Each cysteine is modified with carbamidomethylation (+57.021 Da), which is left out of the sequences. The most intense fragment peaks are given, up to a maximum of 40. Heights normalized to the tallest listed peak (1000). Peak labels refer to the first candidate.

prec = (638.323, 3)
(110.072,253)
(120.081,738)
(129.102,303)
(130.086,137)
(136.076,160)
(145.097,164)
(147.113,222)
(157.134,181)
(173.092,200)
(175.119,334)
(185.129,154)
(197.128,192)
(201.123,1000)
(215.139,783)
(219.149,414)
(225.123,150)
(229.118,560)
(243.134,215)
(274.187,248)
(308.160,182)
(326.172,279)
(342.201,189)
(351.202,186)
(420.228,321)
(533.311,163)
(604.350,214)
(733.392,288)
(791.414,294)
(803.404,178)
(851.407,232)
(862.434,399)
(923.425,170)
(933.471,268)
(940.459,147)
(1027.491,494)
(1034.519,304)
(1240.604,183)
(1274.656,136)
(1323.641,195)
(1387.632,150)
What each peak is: 175.119 y1 +R | 803.404 y7 | 940.459 y8 +H | 1027.491 y9 +S | 1240.604 y11 +NV | 1387.632 y12 +M(ox) | 229.118 b2 +DL | 342.201 b3 +L | 923.425 y8-NH3 | 1323.641 y12-CH4SO | 201.123 a2 | 110.072 imm H
Best candidate: DLLAIM(ox)NVSHNINTADR, 99%
PTMs: oxidation on M6; Chemical formula: C79H133N25O28S; Calculated monoisotopic mass: 1911.9473 Da; Intensity explained: 34%; Cleavages seen: 8 of 16; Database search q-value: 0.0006; Observed mass: 1911.947 Da

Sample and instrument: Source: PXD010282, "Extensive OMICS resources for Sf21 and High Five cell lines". Organisms in this study: Spodoptera frugiperda and Trichoplusia ni. Conditions of this sample: strain: Sf21; material: cells; extract: tryptic peptides, high pH reversed-phase prefractionated; method: MaxQuant Andromeda peak list, HCD FTMS. The peptides result from digestion with trypsin. Where isotope peaks gave a fragment's charge, it was converted to its singly charged m/z.